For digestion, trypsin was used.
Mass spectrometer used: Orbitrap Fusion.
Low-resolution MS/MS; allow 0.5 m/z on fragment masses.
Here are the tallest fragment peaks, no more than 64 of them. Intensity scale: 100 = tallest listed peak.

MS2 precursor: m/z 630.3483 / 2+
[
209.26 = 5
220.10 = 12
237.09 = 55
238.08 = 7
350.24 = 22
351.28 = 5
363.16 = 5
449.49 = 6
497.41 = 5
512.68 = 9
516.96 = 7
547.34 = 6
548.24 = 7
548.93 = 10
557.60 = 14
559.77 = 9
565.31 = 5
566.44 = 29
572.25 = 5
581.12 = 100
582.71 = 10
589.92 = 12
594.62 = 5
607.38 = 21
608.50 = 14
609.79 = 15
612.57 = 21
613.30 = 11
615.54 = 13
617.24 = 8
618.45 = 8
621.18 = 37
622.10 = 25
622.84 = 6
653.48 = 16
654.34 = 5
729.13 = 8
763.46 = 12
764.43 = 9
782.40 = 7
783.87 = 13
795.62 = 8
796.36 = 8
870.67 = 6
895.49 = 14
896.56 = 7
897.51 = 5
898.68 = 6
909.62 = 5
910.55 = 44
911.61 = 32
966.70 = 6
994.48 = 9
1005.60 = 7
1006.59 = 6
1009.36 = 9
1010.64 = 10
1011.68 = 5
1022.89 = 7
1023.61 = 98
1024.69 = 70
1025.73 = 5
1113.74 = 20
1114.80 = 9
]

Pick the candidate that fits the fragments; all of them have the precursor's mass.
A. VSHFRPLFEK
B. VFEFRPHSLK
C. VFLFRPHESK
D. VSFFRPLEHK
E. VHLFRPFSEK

The answer is E, VHLFRPFSEK. Matched b and y ions per candidate: 4 for A, 3 for B, 6 for C, 3 for D and 15 for E.

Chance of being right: 0.99
Peaks accounted for: 581.12 y9++, 1023.61 y8, 1024.69 y8 13C, 237.09 b2, 910.55 y7, 621.18 precursor-H2O++, 911.61 y7 13C, 350.24 b3, 607.38 y5, 1113.74 b9, 653.48 b5, 557.60 b9++, 763.46 y6, 1114.80 b9 13C, 512.68 y8++, 1005.60 y8-H2O, 966.70 b8-H2O, 363.16 y3, 209.26 a2, 351.28 b3 13C, 497.41 b4, 654.34 b5 13C